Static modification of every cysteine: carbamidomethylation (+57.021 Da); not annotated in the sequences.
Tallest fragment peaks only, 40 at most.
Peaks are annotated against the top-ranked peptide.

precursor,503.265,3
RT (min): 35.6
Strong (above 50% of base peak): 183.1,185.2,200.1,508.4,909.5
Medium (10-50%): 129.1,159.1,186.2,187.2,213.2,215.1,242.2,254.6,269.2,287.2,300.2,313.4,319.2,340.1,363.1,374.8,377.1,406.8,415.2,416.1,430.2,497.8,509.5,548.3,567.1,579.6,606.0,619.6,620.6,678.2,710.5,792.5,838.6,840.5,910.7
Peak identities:
183.1,b2-NH3
200.1,b2
269.2,b3-H2O
287.2,b3
508.4,y4
509.5,y4 13C
579.6,y5
710.5,y6
838.6,y8
909.5,y9
910.7,y9 13C
Hits: {"AQSAQIAGAMAPHVR": 0.99}
Mods: none | Explained intensity: 40% | Bonds covered: 7 of 14 | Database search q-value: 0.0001 | Observed mass: 1506.773 Da

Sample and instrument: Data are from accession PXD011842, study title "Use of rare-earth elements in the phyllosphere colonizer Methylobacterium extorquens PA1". The sample comes from Methylorubrum extorquens PA1. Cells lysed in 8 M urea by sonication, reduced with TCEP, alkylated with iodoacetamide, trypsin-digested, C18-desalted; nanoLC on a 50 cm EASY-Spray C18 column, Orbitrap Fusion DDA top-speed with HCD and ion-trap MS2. Conditions of this sample: strain: PA1; material: bacterial cells. The proteins underwent trypsin digestion. For these measurements the instrument was Orbitrap Fusion and fragmentation was done by HCD. Expect fragment mass errors of up to 0.5 m/z.